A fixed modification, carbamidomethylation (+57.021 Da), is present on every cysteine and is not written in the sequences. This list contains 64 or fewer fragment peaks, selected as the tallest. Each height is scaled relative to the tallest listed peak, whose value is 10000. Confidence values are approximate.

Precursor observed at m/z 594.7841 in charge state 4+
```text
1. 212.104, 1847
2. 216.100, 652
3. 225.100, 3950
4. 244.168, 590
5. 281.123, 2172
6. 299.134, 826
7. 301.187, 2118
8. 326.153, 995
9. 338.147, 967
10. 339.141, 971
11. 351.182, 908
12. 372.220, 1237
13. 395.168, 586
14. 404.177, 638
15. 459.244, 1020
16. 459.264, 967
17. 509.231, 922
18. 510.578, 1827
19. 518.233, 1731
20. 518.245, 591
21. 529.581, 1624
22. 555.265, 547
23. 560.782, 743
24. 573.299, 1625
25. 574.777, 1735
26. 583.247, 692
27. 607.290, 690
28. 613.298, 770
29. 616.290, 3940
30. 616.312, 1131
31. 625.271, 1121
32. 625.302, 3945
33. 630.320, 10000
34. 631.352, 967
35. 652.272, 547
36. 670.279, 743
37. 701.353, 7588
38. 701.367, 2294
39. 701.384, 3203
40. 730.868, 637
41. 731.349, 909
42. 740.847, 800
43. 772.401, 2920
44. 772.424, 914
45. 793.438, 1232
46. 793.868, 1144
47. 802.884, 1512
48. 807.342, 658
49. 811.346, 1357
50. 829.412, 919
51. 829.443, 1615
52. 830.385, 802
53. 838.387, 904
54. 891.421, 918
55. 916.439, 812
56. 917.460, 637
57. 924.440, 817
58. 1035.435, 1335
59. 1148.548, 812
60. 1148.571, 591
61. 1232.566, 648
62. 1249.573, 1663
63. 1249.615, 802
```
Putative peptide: SHTSEGAHLDITPNSGAAGNSAGPK 99%
Mods: none
Chemical formula: C97H154N32O38
Calculated monoisotopic mass: 2375.1102 Da
Precursor error: -1.2 ppm
Share of listed intensity explained: 67%
Bonds covered: 16 of 24
Taxon: Homo sapiens
Stretches of unproven order: S1-H2, T3-A7, L9-D10, P13-N14, P24-K25
Assigned peaks: {"244.168": "y(2)", "301.187": "y(3)", "372.220": "y(4)", "459.264": "y(5)", "573.299": "y(6)", "630.320": "y(7)", "701.353": "y(8)", "351.182": "y(8)++", "772.401": "y(9)", "829.412": "y(10)", "916.439": "y(11)", "225.100": "b(2)", "670.279": "b(7)", "807.342": "b(8)", "404.177": "b(8)++", "1035.435": "b(10)", "518.233": "b(10)++", "1148.548": "b(11)", "574.777": "b(11)++", "1249.573": "b(12)", "625.302": "b(12)++", "802.884": "b(16)++", "838.387": "b(17)++", "613.298": "y(7)-NH3", "555.265": "y(13)-H2O++", "395.168": "b(4)-H2O", "652.272": "b(7)-H2O", "509.231": "b(10)-H2O++", "616.290": "b(12)-H2O++", "793.868": "b(16)-H2O++", "212.104": "internal PN", "216.100": "internal SGA", "281.123": "internal PNS-H2O", "299.134": "internal PNS"}

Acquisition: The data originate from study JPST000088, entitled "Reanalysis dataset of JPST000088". Sample source (organism): Homo sapiens. Enzymatic digestion was performed using trypsin. Instrument: TripleTOF 5600.